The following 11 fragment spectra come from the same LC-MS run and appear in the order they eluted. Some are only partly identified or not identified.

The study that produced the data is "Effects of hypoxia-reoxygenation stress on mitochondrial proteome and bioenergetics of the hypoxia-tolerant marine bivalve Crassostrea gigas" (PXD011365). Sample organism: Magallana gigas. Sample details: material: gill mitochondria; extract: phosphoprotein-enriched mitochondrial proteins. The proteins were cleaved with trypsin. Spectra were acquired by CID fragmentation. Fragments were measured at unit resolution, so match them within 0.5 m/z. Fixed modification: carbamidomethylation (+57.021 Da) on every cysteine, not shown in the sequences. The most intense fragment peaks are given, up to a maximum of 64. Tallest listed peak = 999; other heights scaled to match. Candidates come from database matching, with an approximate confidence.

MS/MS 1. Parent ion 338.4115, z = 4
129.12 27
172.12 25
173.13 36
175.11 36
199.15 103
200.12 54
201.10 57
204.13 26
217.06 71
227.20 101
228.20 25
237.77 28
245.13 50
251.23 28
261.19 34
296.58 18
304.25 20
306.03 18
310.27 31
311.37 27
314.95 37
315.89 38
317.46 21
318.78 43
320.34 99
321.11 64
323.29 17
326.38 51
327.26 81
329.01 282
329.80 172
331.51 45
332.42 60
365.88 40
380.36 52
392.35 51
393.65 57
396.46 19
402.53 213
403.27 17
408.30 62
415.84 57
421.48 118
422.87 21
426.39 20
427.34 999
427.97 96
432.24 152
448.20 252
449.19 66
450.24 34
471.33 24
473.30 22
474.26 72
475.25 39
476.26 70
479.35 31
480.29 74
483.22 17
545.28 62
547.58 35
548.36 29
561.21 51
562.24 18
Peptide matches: {"AGQHLDHAEMGGK": "95%"}
Calculated mass: 1349.6146 Da
Share of listed intensity explained: 26%
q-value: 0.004
Peak assignments: 204.13 = y2, 427.34 = y12+++, 402.53 = b12+++ or y11-H2O+++

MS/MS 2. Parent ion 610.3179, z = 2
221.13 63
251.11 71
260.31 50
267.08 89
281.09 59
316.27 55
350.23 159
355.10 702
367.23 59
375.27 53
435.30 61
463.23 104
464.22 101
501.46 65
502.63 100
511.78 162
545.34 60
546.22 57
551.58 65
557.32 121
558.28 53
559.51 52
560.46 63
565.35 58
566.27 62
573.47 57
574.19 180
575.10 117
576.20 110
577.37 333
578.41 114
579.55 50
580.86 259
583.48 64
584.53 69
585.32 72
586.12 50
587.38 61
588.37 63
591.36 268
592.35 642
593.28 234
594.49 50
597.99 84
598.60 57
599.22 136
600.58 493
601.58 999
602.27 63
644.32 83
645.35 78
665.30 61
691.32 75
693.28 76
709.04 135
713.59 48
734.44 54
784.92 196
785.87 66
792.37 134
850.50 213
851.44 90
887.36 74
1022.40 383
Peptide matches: not identified

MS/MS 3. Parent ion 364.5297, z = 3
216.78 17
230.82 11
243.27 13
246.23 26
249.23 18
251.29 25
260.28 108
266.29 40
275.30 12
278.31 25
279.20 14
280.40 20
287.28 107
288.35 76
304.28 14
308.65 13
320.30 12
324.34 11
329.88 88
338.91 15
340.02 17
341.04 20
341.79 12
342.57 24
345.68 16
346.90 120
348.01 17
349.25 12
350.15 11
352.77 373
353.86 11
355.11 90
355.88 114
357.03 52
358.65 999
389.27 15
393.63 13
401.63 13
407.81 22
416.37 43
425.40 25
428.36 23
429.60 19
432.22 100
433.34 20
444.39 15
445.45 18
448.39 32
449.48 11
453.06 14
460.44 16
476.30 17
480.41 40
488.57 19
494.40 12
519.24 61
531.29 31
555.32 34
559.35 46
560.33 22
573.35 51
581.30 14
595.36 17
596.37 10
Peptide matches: unidentified

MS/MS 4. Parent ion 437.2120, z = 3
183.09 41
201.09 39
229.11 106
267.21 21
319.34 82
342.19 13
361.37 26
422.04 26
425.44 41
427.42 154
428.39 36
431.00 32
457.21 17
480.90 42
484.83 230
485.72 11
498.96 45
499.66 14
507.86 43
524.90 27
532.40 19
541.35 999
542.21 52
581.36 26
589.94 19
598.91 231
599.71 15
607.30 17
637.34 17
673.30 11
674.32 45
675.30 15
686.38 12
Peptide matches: no confident match

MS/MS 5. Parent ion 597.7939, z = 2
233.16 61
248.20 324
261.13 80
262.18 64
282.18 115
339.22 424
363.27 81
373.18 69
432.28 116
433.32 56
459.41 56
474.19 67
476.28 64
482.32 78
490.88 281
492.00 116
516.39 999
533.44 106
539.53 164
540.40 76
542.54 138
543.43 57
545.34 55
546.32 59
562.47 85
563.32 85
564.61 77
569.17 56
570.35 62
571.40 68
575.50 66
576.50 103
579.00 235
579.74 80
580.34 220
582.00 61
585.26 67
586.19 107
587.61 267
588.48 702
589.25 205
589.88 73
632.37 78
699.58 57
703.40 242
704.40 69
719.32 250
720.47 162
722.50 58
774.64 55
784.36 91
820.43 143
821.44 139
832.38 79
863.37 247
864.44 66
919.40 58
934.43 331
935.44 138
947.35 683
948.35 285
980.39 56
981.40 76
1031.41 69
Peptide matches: unidentified

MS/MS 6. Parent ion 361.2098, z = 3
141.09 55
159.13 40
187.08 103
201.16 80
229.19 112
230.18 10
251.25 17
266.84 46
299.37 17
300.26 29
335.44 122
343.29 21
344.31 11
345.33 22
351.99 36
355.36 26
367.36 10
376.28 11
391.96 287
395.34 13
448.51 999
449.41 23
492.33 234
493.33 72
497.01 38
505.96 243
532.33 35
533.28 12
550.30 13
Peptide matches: {"ADLPTRRPR": "65%"}
Peak assignments: 343.29 = y5++, 229.19 = y5+++, 391.96 = y6++, 448.51 = y7++, 505.96 = y8++, 187.08 = b2, 300.26 = b3, 159.13 = a2, 355.36 = precursor-H2O+++

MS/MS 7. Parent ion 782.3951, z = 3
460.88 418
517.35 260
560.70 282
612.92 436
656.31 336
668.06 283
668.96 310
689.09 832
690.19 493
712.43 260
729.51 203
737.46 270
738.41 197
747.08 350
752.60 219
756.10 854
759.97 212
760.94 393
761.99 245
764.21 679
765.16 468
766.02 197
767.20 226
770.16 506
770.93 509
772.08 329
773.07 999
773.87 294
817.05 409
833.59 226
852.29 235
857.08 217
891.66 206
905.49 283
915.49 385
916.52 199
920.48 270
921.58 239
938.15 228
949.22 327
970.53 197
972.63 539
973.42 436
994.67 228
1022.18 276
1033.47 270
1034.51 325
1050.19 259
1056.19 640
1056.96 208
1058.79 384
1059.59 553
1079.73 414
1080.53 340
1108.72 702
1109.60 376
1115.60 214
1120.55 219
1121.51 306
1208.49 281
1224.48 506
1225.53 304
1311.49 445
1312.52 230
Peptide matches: unidentified

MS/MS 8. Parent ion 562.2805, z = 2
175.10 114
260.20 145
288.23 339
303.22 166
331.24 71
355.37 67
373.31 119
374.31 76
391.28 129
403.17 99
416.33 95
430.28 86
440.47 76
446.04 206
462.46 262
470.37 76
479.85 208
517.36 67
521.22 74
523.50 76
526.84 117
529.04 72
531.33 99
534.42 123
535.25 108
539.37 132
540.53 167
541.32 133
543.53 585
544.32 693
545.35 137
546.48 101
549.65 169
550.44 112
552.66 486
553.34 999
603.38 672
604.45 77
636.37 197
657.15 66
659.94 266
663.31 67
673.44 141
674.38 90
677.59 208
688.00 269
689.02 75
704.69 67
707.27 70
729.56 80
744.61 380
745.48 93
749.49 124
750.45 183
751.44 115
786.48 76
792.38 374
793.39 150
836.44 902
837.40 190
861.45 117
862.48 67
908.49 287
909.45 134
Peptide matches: {"TWSLDQFAR": "75%"}
Peak assignments: 175.10 = y1, 521.22 = y4, 636.37 = y5, 749.49 = y6, 836.44 = y7, 288.23 = b2, 603.38 = b5, 470.37 = b4-H2O, 861.45 = b7-NH3, 260.20 = a2, 553.34 = precursor-H2O++, 604.45 = b5 13C, 837.40 = y7 13C, 862.48 = b7-NH3 13C

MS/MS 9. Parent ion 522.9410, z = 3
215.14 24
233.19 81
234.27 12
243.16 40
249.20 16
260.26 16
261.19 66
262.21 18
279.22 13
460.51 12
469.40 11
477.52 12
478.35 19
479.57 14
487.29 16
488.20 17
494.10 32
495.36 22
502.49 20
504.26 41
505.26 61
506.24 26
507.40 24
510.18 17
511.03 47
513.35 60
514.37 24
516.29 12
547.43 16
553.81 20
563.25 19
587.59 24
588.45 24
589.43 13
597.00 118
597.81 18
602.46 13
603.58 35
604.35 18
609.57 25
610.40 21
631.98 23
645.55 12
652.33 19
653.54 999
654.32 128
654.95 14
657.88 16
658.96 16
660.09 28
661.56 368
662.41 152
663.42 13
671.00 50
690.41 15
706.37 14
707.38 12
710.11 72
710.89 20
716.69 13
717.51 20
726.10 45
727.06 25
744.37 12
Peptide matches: no confident match

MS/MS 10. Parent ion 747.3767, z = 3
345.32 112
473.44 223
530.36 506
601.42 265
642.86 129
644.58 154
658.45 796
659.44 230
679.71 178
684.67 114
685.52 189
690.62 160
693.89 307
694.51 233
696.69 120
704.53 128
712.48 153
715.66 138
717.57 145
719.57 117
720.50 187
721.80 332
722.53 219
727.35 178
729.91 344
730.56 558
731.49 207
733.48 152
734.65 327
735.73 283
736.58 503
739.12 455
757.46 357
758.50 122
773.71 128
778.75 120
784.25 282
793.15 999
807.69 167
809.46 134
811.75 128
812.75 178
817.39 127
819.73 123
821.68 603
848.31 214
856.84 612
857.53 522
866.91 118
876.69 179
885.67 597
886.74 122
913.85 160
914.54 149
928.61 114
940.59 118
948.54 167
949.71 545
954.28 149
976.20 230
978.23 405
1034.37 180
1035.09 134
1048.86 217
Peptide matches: none found

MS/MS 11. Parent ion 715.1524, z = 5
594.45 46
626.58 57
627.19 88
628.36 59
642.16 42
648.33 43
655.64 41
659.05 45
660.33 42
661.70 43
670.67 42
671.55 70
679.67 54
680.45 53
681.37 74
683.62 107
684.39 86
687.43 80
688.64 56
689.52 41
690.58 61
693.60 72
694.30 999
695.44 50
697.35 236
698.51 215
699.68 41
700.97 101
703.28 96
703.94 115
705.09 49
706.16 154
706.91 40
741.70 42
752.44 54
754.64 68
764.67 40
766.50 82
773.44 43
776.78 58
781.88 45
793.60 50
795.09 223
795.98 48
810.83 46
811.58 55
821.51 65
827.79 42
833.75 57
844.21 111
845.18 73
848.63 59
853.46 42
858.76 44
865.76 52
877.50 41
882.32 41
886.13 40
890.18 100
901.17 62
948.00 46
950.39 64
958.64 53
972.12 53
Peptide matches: {"QQVKDVSYVSEEMVRLQWILDDDFVETSGR": "35%"}
Peak assignments: 648.33 = y6, 627.19 = y11++, 890.18 = b15++